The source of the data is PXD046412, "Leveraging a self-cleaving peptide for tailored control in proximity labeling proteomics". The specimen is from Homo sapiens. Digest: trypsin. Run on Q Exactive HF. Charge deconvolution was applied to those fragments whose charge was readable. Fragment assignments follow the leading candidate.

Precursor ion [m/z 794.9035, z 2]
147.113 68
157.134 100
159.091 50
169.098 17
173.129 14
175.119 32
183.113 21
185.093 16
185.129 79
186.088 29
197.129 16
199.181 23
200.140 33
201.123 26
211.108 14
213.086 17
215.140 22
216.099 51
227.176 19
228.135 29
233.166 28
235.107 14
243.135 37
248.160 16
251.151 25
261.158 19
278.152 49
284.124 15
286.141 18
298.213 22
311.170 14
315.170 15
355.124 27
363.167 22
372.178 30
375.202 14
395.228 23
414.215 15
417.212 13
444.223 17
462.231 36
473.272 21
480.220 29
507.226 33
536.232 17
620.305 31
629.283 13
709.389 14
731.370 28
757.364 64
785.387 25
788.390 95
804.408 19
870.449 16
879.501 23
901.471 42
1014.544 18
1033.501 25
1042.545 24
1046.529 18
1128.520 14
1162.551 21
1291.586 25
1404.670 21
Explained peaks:
147.113	y1
157.134	a2
185.129	b2
278.152	y2
298.213	b3
372.178	IEE internal
414.215	YLH internal
480.220	HLND internal
507.226	y4
620.305	y5
757.364	y6
870.449	y7
1033.501	y8
1162.551	y9
1291.586	y10
1404.670	y11
Best candidate: AIIEEYLHLNDMK
P(correct): 0.99
Runners-up: nothing close
Calculated mass: 1587.7967 Da
Mass error: -2.7 ppm
Cleavages seen: 10 of 12
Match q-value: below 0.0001
Protein match: Eukaryotic translation initiation factor 4 gamma 1 (EIF4G1, Q04637)
Taxon: Homo sapiens
Residues whose order the peaks leave open: A1-I2, N10-D11